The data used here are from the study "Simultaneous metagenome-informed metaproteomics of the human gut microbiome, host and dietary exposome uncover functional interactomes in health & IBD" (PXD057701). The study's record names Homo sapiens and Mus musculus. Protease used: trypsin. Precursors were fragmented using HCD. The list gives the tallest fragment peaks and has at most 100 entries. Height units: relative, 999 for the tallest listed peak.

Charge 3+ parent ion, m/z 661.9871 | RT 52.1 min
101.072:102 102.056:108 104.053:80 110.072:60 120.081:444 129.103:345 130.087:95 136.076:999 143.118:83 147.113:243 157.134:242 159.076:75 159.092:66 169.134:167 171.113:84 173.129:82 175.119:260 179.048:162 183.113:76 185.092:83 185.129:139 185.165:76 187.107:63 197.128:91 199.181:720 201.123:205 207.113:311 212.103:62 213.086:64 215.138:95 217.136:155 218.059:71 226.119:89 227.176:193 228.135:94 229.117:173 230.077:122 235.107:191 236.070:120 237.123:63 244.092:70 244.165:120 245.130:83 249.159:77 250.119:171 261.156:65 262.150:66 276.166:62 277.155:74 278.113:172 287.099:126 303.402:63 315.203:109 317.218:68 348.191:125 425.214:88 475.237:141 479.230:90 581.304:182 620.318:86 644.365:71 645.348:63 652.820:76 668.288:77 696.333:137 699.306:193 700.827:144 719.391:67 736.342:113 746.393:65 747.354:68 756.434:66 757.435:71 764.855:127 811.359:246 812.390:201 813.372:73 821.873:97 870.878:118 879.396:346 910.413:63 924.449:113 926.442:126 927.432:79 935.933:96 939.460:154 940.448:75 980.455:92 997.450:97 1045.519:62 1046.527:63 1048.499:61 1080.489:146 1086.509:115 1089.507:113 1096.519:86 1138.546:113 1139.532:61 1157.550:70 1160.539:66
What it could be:
1. LLDNGAGADAFKDDGVYSR (99%)
PTMs: none; Elemental formula: C85H130N24O31; Intensity explained: 39%; Backbone bonds with an ion: 15 of 18; Measured neutral mass: 1982.939 Da; Termini: one end was not made by the enzyme; Residues whose order the peaks leave open: G7-D9, G15-V16
Ion assignments: 120.081 = Imm-F, 136.076 = Imm-Y, 175.119 = y1+, 199.181 = a2+, 227.176 = b2+, 244.092 = internal GAD, 262.150 = y2+, 287.099 = internal DNG, 425.214 = y3+, 581.304 = y5+, 696.333 = y6+, 700.827 = y13++, 736.342 = y14++, 764.855 = y15++, 811.359 = y7+, 813.372 = y16-NH3++, 821.873 = y16++, 870.878 = y17-NH3++, 879.396 = y17++, 927.432 = y18-NH3++, 935.933 = y18++, 939.460 = y8+, 1086.509 = y9+, 1139.532 = y10-H2O+, 1157.550 = y10+